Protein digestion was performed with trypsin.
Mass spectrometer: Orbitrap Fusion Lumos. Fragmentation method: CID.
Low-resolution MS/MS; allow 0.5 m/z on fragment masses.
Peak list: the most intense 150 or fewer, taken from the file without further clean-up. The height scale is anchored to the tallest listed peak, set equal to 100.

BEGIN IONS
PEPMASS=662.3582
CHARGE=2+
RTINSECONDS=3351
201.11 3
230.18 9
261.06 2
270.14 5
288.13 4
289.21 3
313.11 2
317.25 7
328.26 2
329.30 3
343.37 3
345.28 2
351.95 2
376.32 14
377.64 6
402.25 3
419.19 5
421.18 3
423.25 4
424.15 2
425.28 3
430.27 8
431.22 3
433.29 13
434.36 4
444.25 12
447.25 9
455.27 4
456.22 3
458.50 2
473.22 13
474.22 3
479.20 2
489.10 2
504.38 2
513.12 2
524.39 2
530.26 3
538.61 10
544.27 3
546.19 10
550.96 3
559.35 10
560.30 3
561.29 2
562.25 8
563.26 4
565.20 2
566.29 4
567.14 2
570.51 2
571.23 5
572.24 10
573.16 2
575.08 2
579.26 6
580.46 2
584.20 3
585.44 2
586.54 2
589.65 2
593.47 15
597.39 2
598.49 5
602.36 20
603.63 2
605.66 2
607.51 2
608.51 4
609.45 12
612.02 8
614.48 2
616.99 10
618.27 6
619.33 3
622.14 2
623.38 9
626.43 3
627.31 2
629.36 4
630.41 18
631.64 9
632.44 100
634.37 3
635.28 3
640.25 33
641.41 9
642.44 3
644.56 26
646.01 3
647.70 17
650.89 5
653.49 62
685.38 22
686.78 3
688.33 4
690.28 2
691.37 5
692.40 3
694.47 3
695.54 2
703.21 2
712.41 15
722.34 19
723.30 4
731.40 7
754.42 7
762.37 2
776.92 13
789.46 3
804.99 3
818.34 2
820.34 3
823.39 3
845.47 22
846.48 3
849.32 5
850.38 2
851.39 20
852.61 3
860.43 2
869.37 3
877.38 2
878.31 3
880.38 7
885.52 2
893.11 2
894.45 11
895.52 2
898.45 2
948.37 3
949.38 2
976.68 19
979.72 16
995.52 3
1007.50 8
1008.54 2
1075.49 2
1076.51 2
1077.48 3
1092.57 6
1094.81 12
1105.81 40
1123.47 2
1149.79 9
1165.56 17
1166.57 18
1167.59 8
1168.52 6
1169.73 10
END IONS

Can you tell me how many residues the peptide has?
The peptide has 9 residues.

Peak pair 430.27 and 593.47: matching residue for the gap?
Gap of 163.20 observed, consistent with residue mass 163.06 for tyrosine (Y).

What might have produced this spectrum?
- [TMT6plex]-SLYEEQLGR 0.99

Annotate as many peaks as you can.
ion	m/z
precursor-18(2+)	653.49
b5	851.39
y5	602.36
b4	722.34
b3	593.47
y4	473.22
y7	894.45
b8	1149.79
b2	430.27
y8	1007.50
y6	731.40
b1	317.25
b7	1092.57
b4 13C	723.30
a2	402.25
b2 13C	431.22
y4 13C	474.22
y3	345.28
y7 13C	895.52
y8 13C	1008.54